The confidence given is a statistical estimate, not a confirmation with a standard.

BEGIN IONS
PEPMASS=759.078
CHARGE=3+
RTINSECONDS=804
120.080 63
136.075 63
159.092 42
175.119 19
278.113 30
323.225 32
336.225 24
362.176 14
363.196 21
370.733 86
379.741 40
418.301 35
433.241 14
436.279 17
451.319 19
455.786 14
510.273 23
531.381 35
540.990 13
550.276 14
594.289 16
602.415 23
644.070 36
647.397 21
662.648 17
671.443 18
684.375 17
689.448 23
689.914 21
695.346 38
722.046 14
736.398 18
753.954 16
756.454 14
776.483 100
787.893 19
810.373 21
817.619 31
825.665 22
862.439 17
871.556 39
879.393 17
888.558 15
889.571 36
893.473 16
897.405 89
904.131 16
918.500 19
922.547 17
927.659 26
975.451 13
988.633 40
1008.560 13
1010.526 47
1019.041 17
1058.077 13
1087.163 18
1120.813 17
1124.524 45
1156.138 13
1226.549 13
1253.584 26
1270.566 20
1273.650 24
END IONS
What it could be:
1. (+304.21)-ILASSLVYNISDGQFTSR (99%)
Calculated mass: 2274.2181 Da
Share of listed intensity explained: 46%
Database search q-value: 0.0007
Taxon: Homo sapiens
Fragment ions:
120.080,imm. F
136.075,imm. Y
175.119,y1
278.113,int YN
363.196,y3
418.301,b1
510.273,y4
531.381,b2
602.415,b3
671.443,b4-H2O
689.448,b4
695.346,y6
776.483,b5
810.373,y7
871.556,b6-H2O
879.393,y8-H2O
889.571,b6
897.405,y8
988.633,b7
1124.524,y10
1270.566,y11-NH3

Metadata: The biological source of the sample is Homo sapiens. Sample details: run type: fraction series; material: spinal cord tissue; extract: high-pH reversed-phase peptide fraction; fraction: 24. The proteins were cleaved with trypsin. The measurements used Orbitrap Astral as the mass spectrometer and HCD for fragmentation.